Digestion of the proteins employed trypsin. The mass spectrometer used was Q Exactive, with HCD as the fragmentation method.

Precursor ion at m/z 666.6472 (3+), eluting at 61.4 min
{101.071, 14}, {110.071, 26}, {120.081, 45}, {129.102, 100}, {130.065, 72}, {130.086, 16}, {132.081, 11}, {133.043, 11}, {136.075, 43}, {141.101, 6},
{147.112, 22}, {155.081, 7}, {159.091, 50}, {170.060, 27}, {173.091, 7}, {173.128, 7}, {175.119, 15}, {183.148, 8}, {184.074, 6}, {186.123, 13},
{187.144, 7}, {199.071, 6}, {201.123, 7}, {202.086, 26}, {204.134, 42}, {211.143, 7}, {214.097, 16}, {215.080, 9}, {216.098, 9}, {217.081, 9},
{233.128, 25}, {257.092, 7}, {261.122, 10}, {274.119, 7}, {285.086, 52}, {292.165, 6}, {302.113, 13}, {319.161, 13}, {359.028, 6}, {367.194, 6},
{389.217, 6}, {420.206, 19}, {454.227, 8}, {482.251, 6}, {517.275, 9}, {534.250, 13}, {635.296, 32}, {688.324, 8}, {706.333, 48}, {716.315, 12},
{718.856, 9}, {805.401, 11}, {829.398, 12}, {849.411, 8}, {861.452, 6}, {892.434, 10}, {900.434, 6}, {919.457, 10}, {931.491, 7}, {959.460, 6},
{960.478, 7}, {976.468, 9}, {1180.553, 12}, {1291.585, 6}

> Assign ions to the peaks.
mz,ion
147.11,y1 +K
204.13,y2 +G
319.16,y3 +D
420.21,y4 +T
534.25,y5 +N
635.30,y6 +T
706.33,y7 +A
805.40,y8 +V
976.47,y10 +GN
1180.55,y12 +GF
718.86,y14²⁺ +KQ
302.11,b2 +WD
129.10,y1-H2O
130.09,y1-NH3
186.12,y2-H2O
688.32,y7-H2O
1291.59,y13-NH3
274.12,a2
155.08,int AT-H2O
173.09,int AT
199.07,int TD-H2O
216.10,int TN
217.08,int TD
233.13,int PY-CO
261.12,int PY
292.17,int YK
389.22,int PYK
517.28,int PYKQ
101.07,imm(Q)
120.08,imm(F)
136.08,imm(Y)
159.09,imm(W)

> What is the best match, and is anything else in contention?
WDPYKQGFGNVATNTDGK, near certain